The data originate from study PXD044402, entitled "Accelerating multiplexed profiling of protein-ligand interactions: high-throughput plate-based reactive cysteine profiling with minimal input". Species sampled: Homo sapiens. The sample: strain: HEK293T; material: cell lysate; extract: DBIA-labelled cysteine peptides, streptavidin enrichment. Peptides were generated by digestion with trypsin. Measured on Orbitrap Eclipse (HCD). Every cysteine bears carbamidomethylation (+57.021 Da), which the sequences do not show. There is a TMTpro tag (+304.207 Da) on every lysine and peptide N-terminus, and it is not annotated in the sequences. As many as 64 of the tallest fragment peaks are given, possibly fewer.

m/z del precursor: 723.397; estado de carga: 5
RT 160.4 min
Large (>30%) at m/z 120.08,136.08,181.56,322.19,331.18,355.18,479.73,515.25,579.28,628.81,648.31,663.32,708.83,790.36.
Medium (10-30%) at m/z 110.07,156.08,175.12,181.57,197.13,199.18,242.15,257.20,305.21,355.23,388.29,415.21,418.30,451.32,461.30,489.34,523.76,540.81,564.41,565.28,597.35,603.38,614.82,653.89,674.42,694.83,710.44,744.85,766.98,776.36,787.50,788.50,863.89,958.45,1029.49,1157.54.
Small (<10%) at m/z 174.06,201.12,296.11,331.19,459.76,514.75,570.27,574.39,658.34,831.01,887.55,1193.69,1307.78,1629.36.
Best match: SHEGNEAQVCYFIIQLLLLKPNDFR
Conf.: 99%
Mods: only the fixed ones; Formula: C152[13C]14H260N38[15N]4O45S; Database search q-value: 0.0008; Precursor neutral mass: 3611.949 Da; Order taken from the database: S1-E3, G4-N5, P21-D23
Assignments:
- y1, 175.12
- y2, 322.19
- y5, 648.31
- y6++, 540.81
- y7, 1193.69
- y7++, 597.35
- y8++, 653.89
- y9++, 710.44
- y10++, 766.98
- y11++, 831.01
- y12++, 887.55
- b3, 658.34
- b5++, 415.21
- b6, 958.45
- b6++, 479.73
- b7, 1029.49
- b7++, 515.25
- b8, 1157.54
- b8++, 579.28
- b9++, 628.81
- b10++, 708.83
- b11++, 790.36
- b12++, 863.89
- b8-H2O++, 570.27
- int IQ, 242.15
- int IIQ, 355.23
- Imm-H, 110.07
- Imm-F, 120.08
- Imm-Y, 136.08
- intact tag, 305.21